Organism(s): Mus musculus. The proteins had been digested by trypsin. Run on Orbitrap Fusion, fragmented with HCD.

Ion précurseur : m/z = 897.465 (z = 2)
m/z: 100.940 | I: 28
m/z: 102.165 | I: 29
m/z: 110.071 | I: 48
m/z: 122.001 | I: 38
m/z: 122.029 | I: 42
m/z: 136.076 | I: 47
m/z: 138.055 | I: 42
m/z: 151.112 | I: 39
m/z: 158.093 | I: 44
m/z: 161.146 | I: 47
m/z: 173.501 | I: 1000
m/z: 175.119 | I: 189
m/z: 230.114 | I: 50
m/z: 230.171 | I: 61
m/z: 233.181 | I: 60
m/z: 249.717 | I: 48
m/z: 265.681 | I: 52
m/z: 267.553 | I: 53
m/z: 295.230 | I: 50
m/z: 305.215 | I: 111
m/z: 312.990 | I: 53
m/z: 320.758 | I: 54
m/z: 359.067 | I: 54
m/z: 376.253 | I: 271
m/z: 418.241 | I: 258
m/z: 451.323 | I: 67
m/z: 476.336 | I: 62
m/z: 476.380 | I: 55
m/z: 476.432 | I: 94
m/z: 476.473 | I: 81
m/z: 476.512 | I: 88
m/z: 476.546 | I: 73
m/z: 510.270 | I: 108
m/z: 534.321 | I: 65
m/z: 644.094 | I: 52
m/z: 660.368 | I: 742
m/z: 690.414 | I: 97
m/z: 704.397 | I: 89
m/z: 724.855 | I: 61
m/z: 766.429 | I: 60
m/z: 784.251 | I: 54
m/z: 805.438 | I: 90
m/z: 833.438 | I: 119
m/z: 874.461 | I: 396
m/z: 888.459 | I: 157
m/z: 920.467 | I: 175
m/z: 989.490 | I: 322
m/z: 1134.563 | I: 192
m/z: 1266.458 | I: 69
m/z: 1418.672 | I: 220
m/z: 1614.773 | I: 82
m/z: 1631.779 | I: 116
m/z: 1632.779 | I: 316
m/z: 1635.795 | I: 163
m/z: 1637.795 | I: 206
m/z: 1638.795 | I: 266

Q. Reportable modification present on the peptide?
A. Yes; a TMTpro tag on the N-terminus and deamidation on N7.

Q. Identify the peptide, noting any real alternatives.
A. [TMTpro]-AGTGVDN[Deamidated]VDLEAATR - high, 99%

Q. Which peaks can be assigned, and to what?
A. {"660.368": "y6", "874.461": "y8", "989.490": "y9", "376.253": "b1", "418.241": "y4", "1418.672": "y14", "1134.563": "b9", "175.119": "y1", "920.467": "b7", "888.459": "prec-18^2", "305.215": "cleaved tag", "690.414": "b5", "805.438": "b6", "534.321": "b3", "158.093": "y1-17"}

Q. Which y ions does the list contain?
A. y1, y4, y6, y8, y9 and y14.

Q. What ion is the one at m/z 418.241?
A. You are looking at y4 at m/z 418.241, which corresponds to the last 4 residues (AATR), charge 1+.

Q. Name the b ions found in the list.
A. b1, b3, b5, b6, b7 and b9.

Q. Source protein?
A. D-3-phosphoglycerate dehydrogenase (Phgdh, Q61753), residues 76 to 90.